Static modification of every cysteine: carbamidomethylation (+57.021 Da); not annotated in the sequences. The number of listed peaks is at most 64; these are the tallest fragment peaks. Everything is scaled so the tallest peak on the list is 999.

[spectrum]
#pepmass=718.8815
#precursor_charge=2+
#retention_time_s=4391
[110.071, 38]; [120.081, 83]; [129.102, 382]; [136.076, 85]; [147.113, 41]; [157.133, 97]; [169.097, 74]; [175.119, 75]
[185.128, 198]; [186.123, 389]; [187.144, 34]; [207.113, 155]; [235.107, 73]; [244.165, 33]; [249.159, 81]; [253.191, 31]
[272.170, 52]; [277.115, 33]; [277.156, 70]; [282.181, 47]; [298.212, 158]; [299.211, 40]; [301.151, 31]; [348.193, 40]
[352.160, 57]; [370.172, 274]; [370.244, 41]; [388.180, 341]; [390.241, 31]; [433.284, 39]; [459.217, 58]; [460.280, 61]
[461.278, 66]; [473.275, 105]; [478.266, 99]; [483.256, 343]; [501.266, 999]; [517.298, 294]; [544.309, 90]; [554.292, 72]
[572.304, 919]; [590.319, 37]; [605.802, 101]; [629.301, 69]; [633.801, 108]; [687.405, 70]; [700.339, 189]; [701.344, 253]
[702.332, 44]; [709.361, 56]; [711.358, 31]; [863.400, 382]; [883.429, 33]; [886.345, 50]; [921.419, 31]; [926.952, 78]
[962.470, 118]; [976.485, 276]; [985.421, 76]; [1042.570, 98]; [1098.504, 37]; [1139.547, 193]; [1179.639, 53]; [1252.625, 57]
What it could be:
  ALLYLYANENPR | almost certain
Mods: none
Monoisotopic mass: 1435.7460 Da
Precursor mass error: +1.7 ppm
Share of listed intensity explained: 23%
Bonds covered: 8 of 11
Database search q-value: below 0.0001
Measured neutral mass: 1435.748 Da
Order not fixed by the main ion series: A1-L2, N8-N10
Annotated peaks:
863.400	y7
976.485	y8
185.128	b2
1139.547	y9
700.339	y6
298.212	b3
157.133	a2
136.076	imm Y
175.119	y1
629.301	y5
461.278	b4
1252.625	y10
272.170	y2
348.193	internal-LYA
433.284	a4
390.241	internal-LLY

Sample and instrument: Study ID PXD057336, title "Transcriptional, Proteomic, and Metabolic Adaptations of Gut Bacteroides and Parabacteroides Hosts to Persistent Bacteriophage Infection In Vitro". For digestion, trypsin was used. Acquired on Orbitrap Exploris 480 with HCD.